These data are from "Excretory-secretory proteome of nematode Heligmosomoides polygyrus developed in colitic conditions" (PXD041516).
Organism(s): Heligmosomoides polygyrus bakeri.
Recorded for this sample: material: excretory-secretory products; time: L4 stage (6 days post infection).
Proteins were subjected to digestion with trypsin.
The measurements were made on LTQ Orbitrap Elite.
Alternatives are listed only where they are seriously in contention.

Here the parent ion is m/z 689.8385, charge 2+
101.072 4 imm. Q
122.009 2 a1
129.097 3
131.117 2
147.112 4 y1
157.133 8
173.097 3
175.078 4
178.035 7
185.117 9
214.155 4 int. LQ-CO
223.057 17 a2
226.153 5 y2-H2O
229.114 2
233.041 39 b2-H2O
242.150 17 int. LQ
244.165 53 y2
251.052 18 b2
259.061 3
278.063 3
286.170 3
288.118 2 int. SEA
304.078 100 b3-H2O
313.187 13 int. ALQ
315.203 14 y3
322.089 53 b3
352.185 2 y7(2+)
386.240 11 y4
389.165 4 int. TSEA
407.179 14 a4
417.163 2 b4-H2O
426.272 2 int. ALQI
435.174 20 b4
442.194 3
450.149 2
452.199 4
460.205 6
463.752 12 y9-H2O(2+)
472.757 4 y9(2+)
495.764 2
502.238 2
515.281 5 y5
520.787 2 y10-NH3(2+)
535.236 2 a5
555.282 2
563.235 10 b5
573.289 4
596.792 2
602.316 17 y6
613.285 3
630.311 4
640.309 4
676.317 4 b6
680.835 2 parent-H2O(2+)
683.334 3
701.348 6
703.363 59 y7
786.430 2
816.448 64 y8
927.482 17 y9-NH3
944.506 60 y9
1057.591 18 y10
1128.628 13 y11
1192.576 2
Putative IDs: {"C(+45.99)TALQITSEAAPK": "secure"}
Modified residues: methylthio (MMTS) blocking on C1
Precursor error: -0.6 ppm
Bond coverage: 11 of 12
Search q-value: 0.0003
Organism: Heligmosomoides polygyrus